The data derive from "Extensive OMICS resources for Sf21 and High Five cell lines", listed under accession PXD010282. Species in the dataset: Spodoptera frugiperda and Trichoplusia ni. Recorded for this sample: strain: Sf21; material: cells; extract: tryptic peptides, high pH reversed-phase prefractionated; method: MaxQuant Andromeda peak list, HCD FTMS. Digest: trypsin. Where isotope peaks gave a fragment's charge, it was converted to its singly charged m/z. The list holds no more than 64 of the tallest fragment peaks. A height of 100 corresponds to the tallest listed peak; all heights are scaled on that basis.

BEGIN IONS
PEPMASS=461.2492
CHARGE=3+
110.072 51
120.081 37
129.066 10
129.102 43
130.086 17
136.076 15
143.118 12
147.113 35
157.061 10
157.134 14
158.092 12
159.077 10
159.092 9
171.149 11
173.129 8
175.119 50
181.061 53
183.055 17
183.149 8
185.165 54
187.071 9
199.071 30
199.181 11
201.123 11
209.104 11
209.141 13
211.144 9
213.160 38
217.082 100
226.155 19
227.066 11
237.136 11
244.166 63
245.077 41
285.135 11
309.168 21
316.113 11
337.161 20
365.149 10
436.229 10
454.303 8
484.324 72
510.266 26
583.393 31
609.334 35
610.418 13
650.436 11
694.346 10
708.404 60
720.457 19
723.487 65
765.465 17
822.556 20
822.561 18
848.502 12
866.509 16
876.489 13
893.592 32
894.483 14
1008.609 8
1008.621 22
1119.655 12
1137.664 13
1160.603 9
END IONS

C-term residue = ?
Residue: lysine (K).

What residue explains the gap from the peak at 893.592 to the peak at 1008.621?
The gap is 115.029, which matches aspartate (D), residue mass 115.027.

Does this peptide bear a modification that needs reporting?
No, there is none to report.

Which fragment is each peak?
y1 (147.113), y2 (244.166), y4 (454.303), y6 (723.487), y7 (822.556), y8 (893.592), y9 (1008.621), y10 (1137.664), b2 (245.077), y1-H2O (129.102), y1-NH3 (130.086), y2-H2O (226.155), y10-H2O (1119.655), b2-H2O (227.066), a2 (217.082), int(EDA) (316.113)

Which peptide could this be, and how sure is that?
1) DEEDAVIRPLPK [confident, 99%]

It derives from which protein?
DnaJ homolog subfamily C member 13 isoform X1 (LOC118265857, A0A9R0DP39, Spodoptera frugiperda), residues 1063 to 1074 (other genes whose proteins hold it: 3).